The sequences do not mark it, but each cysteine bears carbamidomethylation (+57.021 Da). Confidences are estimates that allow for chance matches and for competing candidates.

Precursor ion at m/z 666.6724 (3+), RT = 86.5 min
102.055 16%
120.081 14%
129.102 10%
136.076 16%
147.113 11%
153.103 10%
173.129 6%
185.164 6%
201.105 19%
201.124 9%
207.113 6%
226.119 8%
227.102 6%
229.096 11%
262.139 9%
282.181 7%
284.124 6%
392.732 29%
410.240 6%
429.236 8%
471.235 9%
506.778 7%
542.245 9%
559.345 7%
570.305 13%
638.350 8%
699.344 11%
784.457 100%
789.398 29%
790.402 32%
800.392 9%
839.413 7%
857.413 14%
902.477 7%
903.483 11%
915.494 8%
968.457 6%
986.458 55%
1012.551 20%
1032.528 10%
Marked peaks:
  147.113 y1 +K
  262.139 y2 +D
  559.345 y5 +ALL
  784.457 y7 +PQ
  392.732 y7++
  915.494 y8 +M
  1012.551 y9 +P
  506.778 y9++
  471.235 b4
  570.305 b5 +V
  699.344 b6 +E
  800.392 b7 +T
  857.413 b8 +G
  986.458 b9 +E
  129.102 y1-H2O
  207.113 a2
  226.119 internal-PQ
  227.102 internal-EP
  284.124 internal-GEP
  410.240 internal-PQAL
  638.350 internal-PQALLD
  102.055 Imm-E
  136.076 Imm-Y
Rank 1: YAVHVETGEPMPQALLDK
P(correct): 99%
Next best: nothing close
Molecular formula: C89H140N22O28S | Precursor mass error: +1.3 ppm | Backbone bonds with an ion: 11 of 17 | Order taken from the database: Y1-H4, P12-Q13, A14-L16

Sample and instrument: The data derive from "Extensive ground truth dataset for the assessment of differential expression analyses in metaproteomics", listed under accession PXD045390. FASP (pure cultures, matrix 1) or S-Trap (matrices 2, 3) lysis and tryptic digestion, C18 desalting; peptides mixed at defined ratios; 1 µg on 75 cm C18 nanoLC, 140 min gradient, Orbitrap Exploris 480 DDA top15. enzyme=trypsin. Recorded with HCD fragmentation (instrument: Orbitrap Exploris 480).